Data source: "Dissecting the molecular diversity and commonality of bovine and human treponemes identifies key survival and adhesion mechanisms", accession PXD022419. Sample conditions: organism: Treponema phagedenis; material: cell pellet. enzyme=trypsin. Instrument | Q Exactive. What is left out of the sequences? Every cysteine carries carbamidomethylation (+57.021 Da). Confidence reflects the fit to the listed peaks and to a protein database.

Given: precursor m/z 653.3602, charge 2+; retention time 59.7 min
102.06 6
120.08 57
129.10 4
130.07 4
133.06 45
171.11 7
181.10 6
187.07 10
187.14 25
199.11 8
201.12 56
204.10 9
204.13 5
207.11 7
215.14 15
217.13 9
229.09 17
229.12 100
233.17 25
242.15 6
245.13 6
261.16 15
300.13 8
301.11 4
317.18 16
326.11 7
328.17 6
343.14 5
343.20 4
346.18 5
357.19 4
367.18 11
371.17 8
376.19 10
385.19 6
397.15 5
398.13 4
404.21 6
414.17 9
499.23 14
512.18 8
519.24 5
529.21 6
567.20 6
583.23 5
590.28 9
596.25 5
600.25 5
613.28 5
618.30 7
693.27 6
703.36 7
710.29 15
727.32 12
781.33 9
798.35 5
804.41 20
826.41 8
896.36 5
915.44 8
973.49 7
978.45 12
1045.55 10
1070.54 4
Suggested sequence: FLLQTLADAEGK
P(correct): 99%
Runners-up: none
Molecular formula: C59H96N14O19
Calculated mass: 1304.6976 Da
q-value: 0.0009
Observed mass: 1304.706 Da
Order not shown by the fragments: F1-L2, L3-Q4, A9-E10, G11-K12
Fragment assignments:
102.06 6 imm E
120.08 57 imm F
129.10 4 y1-H2O
130.07 4 n/a
133.06 45 n/a
171.11 7 n/a
181.10 6 n/a
187.07 10 n/a
187.14 25 n/a
199.11 8 n/a
201.12 56 n/a
204.10 9 n/a
204.13 5 y2
207.11 7 n/a
215.14 15 n/a
217.13 9 n/a
229.09 17 n/a
229.12 100 n/a
233.17 25 a2
242.15 6 n/a
245.13 6 n/a
261.16 15 b2
300.13 8 n/a
301.11 4 n/a
317.18 16 n/a
326.11 7 n/a
328.17 6 n/a
343.14 5 n/a
343.20 4 internal LQT
346.18 5 n/a
357.19 4 n/a
367.18 11 n/a
371.17 8 n/a
376.19 10 n/a
385.19 6 n/a
397.15 5 n/a
398.13 4 n/a
404.21 6 y4
414.17 9 n/a
499.23 14 n/a
512.18 8 n/a
519.24 5 y5
529.21 6 n/a
567.20 6 n/a
583.23 5 n/a
590.28 9 y6
596.25 5 n/a
600.25 5 n/a
613.28 5 n/a
618.30 7 n/a
693.27 6 n/a
703.36 7 y7
710.29 15 n/a
727.32 12 n/a
781.33 9 n/a
798.35 5 n/a
804.41 20 y8
826.41 8 n/a
896.36 5 n/a
915.44 8 y9-NH3
973.49 7 n/a
978.45 12 n/a
1045.55 10 y10
1070.54 4 n/a